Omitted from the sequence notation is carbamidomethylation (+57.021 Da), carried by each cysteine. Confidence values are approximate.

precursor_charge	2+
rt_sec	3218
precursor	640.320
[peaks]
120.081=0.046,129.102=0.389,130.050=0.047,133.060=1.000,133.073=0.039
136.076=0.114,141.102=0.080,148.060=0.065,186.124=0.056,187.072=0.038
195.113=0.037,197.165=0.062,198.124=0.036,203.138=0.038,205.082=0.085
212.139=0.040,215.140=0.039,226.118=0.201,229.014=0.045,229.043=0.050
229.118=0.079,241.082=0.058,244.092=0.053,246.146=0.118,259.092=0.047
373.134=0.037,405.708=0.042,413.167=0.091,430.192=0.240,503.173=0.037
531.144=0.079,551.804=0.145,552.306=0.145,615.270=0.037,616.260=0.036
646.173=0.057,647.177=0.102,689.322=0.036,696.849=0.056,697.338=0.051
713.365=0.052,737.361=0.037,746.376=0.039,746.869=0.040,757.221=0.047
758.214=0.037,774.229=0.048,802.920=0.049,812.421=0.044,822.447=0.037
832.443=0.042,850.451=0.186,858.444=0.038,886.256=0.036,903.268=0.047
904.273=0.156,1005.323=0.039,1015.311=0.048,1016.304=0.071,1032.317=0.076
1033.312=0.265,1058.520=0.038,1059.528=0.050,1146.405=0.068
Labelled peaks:
148.060: y1
205.082: y2
430.192: y4
737.361: b6
850.451: b7
130.050: y1-H2O
187.072: y2-H2O
413.167: y4-NH3
832.443: b7-H2O
136.076: immonium Y
Ranking:
- KQVYMSLPQGE, good
PTMs: none | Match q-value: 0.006 | Protein match: Glutamine synthetase (GLUL, P15104) | Residues: 14-24 | Taxon: Homo sapiens | Measured neutral mass: 1278.625 Da | Residues whose order the peaks leave open: K1-S6, P8-Q9

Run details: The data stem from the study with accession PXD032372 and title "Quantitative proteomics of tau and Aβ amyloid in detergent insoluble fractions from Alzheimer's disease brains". Sample: Homo sapiens. Experimental condition: material: frontal cortex; clinical group: Alzheimer's disease. Peptides were produced with Lys-N as the protease. Acquired on Orbitrap Eclipse with HCD.